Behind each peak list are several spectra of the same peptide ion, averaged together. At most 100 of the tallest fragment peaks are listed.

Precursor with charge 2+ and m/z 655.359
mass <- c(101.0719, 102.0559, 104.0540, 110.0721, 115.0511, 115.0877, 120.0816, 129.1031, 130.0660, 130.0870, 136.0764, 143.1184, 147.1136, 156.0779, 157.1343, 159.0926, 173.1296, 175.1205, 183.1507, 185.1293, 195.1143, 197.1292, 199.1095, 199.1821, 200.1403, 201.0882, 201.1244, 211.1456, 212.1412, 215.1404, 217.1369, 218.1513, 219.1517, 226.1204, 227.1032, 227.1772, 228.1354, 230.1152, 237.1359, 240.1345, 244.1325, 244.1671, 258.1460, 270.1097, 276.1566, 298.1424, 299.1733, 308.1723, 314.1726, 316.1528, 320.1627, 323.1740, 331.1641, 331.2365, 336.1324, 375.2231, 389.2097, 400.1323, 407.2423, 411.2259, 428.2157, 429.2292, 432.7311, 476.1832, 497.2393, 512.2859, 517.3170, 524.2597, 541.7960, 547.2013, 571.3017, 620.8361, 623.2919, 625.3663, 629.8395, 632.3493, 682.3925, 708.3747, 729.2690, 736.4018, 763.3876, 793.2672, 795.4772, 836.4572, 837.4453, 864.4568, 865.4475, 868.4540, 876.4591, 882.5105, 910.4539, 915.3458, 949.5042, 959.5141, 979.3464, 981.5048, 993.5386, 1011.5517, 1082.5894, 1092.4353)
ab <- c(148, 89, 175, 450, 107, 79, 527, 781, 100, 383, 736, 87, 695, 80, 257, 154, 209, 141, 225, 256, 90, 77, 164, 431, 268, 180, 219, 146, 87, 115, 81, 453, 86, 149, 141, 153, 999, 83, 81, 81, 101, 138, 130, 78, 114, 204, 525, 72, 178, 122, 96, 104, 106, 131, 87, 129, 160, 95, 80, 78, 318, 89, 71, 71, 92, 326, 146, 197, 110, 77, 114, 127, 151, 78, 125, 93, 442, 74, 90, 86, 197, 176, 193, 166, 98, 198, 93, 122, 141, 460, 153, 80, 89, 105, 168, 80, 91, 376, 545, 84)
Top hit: (+43.01)-AIAESIGIHVEK, 0.99
Mods: carbamylation on the N-terminus
Formula: C57H96N16O19
Calculated mass: 1308.7038 Da
Cleavages seen: 11 of 11
Source protein: Lysine--tRNA ligase (lysS, P0A8N3)
Residues: 353-364
Species: Escherichia coli
Annotation:
228.14: b2
129.10: y1-H2O
147.11: y1
1082.59: y10
299.17: b3
882.51: y8
110.07: Imm-H
682.39: y6
130.09: y1-NH3
1011.55: y9
512.29: y4
428.22: b4
200.14: a2
795.48: y7
314.17: IAE internal
258.15: y2-H2O
375.22: y3
276.16: y2
541.80: y10^2+
115.05: b1
497.24: b5-H2O
993.54: y9-H2O
102.06: Imm-E
407.24: GIHV internal
625.37: y5
308.17: GIH internal

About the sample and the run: The biological material was derived from Escherichia coli. Frag. method: HCD.